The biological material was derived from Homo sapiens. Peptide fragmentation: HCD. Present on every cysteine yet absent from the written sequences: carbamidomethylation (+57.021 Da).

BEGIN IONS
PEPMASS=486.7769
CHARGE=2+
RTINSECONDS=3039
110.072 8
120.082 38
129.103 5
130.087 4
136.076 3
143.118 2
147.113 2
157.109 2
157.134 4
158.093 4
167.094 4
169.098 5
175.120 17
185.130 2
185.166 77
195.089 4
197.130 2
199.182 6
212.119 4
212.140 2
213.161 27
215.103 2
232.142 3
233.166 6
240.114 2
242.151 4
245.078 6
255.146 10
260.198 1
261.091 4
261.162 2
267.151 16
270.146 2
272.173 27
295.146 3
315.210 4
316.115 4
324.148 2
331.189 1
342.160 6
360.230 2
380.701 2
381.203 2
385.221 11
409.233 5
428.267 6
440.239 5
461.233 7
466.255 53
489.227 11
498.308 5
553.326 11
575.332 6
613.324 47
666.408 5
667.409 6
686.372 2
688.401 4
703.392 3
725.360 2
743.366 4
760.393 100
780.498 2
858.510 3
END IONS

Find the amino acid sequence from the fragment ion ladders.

Precursor neutral mass is 971.539 Da (m/z 486.7769, charge state 2+).

The y series is read from the C-terminus and starts from water plus a proton (19.018):
y1 175.120: +156.102 = R
y2 272.173: +97.053 = P
y3 409.233: +137.060 = H
y4 466.255: +57.022 = G
y5 613.324: +147.069 = F
y6 760.393: +147.069 = F
Delta mass, final y ion to intact peptide (MH+): 212.15 = a gap (could be L/I + V, in either order)

From a start of one proton (1.007), the b ions read from the N-terminal end:
b2 213.161: +212.154 = a gap (could be L/I + V, in either order)
b3 360.230: +147.069 = F

That gives {212.154}FFGHPR; these steps do not settle the rest.

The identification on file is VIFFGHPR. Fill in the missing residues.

212.154 Da is VI, whose residues add up to 212.152.
The peptide's calculated mass is 971.534 Da.

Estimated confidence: secure, 99%
Marked peaks:
y1 175.120
y2 272.173
y3 409.233
y4 466.255
y5 613.324
y6 760.393
y6^2 380.701
b2 213.161
b3 360.230
y1-H2O 157.109
y1-NH3 158.093
y2-NH3 255.146
y6-NH3 743.366
a2 185.166
internal GH-CO 167.094
internal GH 195.089
internal IF-CO 233.166
internal IF 261.162
internal FF-CO 267.151
internal FF 295.146
internal FGH 342.160
internal FFGH 489.227
immonium H 110.072
immonium F 120.082